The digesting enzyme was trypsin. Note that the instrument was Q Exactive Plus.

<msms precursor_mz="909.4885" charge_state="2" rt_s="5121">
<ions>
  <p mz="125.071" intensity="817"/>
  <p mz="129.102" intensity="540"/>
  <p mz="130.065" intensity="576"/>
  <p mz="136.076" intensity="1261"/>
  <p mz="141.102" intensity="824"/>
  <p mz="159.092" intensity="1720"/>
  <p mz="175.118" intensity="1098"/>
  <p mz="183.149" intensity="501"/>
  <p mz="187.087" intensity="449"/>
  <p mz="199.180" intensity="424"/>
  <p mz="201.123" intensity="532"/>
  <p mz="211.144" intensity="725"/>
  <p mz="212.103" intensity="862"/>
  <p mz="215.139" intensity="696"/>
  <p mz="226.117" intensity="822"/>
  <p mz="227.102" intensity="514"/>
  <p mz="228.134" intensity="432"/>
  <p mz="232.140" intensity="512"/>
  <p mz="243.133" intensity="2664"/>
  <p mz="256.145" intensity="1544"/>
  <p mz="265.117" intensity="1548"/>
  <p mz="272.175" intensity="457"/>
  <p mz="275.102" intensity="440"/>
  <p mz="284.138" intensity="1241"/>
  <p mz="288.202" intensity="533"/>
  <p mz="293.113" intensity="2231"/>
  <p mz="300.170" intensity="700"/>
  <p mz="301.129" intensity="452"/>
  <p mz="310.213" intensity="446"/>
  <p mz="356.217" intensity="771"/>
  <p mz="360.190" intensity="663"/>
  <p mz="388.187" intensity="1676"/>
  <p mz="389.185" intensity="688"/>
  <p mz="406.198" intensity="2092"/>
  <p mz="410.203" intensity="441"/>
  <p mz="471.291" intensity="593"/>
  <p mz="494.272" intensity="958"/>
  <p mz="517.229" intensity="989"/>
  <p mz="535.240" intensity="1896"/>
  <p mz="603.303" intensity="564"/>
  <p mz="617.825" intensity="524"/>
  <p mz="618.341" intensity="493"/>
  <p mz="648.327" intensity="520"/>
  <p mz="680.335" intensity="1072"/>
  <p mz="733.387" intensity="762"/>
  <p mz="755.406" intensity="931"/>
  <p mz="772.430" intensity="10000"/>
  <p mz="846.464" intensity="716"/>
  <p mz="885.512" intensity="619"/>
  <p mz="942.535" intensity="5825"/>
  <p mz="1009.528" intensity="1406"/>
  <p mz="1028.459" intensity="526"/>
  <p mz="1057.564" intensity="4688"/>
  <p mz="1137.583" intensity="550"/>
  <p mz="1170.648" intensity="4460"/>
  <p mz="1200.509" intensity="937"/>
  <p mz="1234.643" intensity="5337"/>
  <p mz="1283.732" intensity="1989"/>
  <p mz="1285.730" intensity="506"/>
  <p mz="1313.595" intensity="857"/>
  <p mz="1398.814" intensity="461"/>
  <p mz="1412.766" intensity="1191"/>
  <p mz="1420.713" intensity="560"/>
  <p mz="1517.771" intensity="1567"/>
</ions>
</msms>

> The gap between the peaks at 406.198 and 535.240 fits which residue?
The interval measures 129.042 and matches glutamate (E), residue mass 129.043.

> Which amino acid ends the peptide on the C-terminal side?
Arginine, written R.

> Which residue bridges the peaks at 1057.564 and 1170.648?
Here the gap is 113.084, a match for leucine or isoleucine (L/I) with its residue mass of 113.084.

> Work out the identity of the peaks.
175.12 → y1 +R
232.14 → y2 +G
772.43 → y8
885.51 → y9 +L
942.54 → y10 +G
1057.56 → y11 +D
1170.65 → y12 +I
1283.73 → y13 +I
1412.77 → y14 +E
293.11 → b2 +EY
406.20 → b3 +L
535.24 → b4 +E
648.33 → b5 +I
755.41 → y8-NH3
275.10 → b2-H2O
388.19 → b3-H2O
517.23 → b4-H2O
265.12 → a2
183.15 → int(LP-CO)
211.14 → int(LP)
215.14 → int(LE-CO)
243.13 → int(LE)
356.22 → int(LEI)
136.08 → Y immonium

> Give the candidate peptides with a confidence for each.
* EYLEIIDGLPGSSVLGR - almost certain

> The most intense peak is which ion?
Ion y8 is the peak at m/z 772.430: the last 8 residues (PGSSVLGR), charge 1+.

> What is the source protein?
Scavenger receptor cysteine-rich domain-containing protein DMBT1 (JEQ12_011726, A0A836CRF0), residues 77 to 93 (not unique: other genes encoding it, 1).

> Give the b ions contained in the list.
b2, b3, b4 and b5.

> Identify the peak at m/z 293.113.
m/z 293.113, ion b2, the first 2 residues (EY), charge 1+.